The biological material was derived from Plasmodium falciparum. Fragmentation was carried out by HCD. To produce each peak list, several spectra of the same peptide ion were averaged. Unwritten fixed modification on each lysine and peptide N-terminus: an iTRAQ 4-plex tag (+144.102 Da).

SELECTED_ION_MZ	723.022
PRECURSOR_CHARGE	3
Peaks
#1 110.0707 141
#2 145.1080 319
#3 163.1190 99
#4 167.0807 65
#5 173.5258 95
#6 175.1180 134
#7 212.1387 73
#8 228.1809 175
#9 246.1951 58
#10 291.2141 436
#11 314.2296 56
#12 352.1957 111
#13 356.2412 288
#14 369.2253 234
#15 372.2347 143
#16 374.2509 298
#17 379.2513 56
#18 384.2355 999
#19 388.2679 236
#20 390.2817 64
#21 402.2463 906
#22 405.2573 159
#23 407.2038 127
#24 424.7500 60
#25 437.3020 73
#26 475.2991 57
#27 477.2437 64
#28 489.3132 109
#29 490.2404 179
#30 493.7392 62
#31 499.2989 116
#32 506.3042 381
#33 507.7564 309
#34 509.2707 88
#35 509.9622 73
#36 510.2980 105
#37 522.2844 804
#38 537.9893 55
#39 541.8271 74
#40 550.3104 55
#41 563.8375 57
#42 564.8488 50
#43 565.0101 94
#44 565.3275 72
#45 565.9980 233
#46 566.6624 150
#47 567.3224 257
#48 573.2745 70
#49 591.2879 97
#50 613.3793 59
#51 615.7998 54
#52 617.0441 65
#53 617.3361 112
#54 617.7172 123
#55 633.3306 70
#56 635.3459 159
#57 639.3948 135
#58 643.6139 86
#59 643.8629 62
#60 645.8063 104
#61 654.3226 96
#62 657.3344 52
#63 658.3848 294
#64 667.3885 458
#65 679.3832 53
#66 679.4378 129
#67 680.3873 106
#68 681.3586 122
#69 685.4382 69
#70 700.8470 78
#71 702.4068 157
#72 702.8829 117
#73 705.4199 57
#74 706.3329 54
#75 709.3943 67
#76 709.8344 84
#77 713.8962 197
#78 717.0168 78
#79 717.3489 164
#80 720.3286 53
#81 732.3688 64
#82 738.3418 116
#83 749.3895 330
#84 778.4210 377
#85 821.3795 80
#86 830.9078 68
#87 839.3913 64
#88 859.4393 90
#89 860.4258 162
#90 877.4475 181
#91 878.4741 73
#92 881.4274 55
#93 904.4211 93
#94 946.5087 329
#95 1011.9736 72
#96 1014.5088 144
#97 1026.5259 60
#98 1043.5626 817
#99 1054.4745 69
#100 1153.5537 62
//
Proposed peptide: FDTTETTNVHQNETNK
ID confidence: 0.99
Could also be: none
Modifications: only the fixed ones
Elemental formula: C85[13C]6H143N25[15N]2O34
Monoisotopic mass: 2166.0433 Da
Order taken from the database: F1-D2, T3-E5, T7-N8
Explained peaks: 291.2141 is y_1, 405.2573 is y_2, 506.3042 is y_3, 635.3459 is y_4, 749.3895 is y_5, 877.4475 is y_6, 1014.5088 is y_7, 507.7564 is y_7++, 407.2038 is b_2, 738.3418 is b_5, 839.3913 is b_6, 1054.4745 is b_8, 1153.5537 is b_9, 645.8063 is b_10++, 709.8344 is b_11++, 617.3361 is y_4-H2O, 732.3688 is y_5-NH3, 859.4393 is y_6-H2O, 860.4258 is y_6-NH3, 490.2404 is b_3-H2O, 591.2879 is b_4-H2O, 720.3286 is b_5-H2O, 821.3795 is b_6-H2O, 717.0168 is prec-H2O+++, 717.3489 is prec-NH3+++, 110.0707 is immonium H, 145.1080 is whole tag